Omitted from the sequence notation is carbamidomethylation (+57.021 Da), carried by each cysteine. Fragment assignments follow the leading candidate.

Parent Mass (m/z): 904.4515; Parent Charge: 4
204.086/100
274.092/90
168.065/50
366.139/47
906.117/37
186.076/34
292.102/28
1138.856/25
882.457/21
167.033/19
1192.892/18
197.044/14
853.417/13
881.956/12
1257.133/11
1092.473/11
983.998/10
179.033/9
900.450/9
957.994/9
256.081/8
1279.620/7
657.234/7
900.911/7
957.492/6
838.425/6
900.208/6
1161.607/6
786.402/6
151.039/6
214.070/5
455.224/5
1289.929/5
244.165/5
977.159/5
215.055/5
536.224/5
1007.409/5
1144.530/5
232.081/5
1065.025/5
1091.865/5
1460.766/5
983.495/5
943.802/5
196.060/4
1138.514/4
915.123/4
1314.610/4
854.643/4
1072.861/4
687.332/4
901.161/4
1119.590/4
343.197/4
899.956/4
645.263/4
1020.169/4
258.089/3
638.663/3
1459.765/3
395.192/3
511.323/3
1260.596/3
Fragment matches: [(1119.59, "y10"), (1459.77, "y14"), (957.49, "y19^2"), (638.66, "y19^3"), (1279.62, "y25^2"), (853.42, "y25^3"), (343.20, "b4"), (687.33, "b8"), (786.40, "b9 +V"), (943.80, "b30^3"), (900.45, "y18-NH3^2"), (984.00, "y20-H2O^2"), (899.96, "prec-H2O^4"), (900.21, "prec-NH3^4"), (957.99, "y19^2+i"), (1460.77, "y14+i")]
Candidates, best first:
1. GALTGGTEVSALPCTTNAPGN[+0.9840]GKPVGSPHVVTSHQSK - low, 40%
Measured neutral mass: 3613.777 Da

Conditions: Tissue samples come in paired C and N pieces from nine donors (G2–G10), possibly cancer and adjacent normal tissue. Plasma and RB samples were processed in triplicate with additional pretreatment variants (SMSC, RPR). Proteins were digested with trypsin. Tandem mass spectra were obtained by HCD.